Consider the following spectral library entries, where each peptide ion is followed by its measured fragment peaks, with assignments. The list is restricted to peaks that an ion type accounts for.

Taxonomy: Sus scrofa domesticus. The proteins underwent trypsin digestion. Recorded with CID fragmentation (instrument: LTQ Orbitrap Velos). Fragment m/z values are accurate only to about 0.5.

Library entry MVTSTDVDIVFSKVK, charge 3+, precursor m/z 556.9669
  203.14 160 a2
  231.20 78 b2
  332.35 26 b3
  608.58 44 y5
  669.69 89 y12 2+
  707.51 31 y6
  720.31 1000 y13 2+
  760.72 44 y14-H2O 2+
  769.89 107 y14 2+
Confidence in the match: very high, 99%